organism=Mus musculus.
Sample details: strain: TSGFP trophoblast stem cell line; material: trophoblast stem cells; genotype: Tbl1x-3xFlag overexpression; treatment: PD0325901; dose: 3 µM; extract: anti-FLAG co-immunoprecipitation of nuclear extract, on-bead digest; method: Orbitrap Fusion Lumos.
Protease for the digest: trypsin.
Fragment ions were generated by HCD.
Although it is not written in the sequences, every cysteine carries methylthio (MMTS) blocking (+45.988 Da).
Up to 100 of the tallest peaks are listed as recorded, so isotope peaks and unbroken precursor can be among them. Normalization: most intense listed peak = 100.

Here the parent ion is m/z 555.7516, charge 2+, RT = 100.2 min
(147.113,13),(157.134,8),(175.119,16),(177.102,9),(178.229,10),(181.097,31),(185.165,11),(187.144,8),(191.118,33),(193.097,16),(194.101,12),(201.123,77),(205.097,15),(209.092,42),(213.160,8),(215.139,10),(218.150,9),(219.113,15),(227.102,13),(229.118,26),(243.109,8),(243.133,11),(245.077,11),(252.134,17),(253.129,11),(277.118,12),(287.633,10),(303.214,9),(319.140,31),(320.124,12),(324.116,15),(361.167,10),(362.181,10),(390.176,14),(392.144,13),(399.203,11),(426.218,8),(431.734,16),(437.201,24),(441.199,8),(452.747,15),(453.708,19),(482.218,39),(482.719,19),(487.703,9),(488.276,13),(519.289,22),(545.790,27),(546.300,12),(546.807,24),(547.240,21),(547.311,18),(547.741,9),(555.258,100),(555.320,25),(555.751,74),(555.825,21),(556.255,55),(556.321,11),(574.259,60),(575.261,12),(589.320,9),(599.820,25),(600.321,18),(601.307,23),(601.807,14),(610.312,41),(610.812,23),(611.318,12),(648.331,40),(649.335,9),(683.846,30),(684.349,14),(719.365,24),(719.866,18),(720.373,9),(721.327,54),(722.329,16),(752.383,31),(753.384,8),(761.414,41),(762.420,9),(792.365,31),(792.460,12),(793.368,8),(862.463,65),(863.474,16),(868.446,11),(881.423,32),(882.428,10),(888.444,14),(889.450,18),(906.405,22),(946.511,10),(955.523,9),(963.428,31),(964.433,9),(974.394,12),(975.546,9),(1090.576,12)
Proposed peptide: FGNAFHLCR, confident, 99%
PTMs: only the fixed ones | Formula: C49H71N15O11S2 | Monoisotopic mass: 1109.4899 Da | Matched intensity: 31% | Cleavages seen: 8 of 8 | Source protein: Pre-mRNA-processing-splicing factor 8 (Prpf8, Q99PV0) | Observed mass: 1109.489 Da
Ion assignments:
p++ 555.751
y4 574.259
p++ iso1 556.255
y5 721.327
y8++ 482.218
b3 319.140
y6 792.365
y8 963.428
y3 437.201
y7 906.405
p-NH3++ 547.240
y7++ 453.708
y8++ iso1 482.719
y5 iso1 722.329
y1 175.119
y2 324.116
b2 205.097
b4 390.176
y4 iso1 575.261
a4 362.181
y4++ 287.633
y5++ 361.167
p-NH3++ iso1 547.741
y8 iso1 964.433
a2 177.102
internal GNA 243.109
y6 iso1 793.368